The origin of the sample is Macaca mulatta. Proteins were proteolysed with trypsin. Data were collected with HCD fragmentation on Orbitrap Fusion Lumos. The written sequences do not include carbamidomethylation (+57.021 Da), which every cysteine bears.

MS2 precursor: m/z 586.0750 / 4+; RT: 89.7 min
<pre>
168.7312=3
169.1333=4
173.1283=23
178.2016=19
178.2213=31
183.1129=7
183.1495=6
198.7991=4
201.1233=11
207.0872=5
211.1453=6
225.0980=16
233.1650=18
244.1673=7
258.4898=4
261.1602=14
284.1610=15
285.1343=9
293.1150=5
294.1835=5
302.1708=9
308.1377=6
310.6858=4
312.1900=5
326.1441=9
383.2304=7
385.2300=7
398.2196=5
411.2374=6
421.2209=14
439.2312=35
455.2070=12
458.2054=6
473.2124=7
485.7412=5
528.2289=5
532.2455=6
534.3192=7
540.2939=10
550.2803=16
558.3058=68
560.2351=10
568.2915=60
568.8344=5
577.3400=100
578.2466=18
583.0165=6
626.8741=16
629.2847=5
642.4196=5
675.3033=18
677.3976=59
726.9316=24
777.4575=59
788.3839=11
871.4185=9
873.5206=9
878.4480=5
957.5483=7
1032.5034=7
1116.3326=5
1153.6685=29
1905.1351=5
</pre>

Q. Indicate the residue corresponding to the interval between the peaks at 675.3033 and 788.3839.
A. The observed gap, 113.0806, agrees with the residue mass of leucine or isoleucine (L/I), 113.0841.

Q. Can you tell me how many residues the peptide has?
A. 21 residues in total.

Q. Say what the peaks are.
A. y(2) +PK (244.1673); y(8) (957.5483); y(10) +PV (1153.6685); y(10)²⁺ (577.3400); y(10)³⁺ (385.2300); y(11)²⁺ +V (626.8741); y(12)²⁺ +T (677.3976); y(13)²⁺ +V (726.9316); y(14)²⁺ +T (777.4575); b(2) +LF (261.1602); b(5) +DSD (578.2466); b(6) +P (675.3033); b(7) +I (788.3839); y(16)-H2O²⁺ (873.5206); b(5)-H2O (560.2351); b(8)-H2O (871.4185); a(2) (233.1650); TV-CO internal (173.1283); TV-H2O internal (183.1129); PI-CO internal (183.1495); TV internal (201.1233); PI internal (211.1453); TVT-H2O internal (284.1610); PIT-H2O internal (294.1835); TVT internal (302.1708); PIT internal (312.1900)

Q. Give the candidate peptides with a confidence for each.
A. LFDSDPITVTVPVEVSRKNPK
Conf.: 0.99

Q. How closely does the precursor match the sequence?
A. m/z (calc) = 586.0745; error = +0.8 ppm.

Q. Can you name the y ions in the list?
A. y2, y8, y10, y11, y12, y13 and y14.

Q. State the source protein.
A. Clusterin (CLU, A0A5F7ZJ02), residues 449 to 469.

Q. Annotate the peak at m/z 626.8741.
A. m/z 626.8741 corresponds to y(11)²⁺, i.e. the last 11 residues (VPVEVSRKNPK), charge 2+.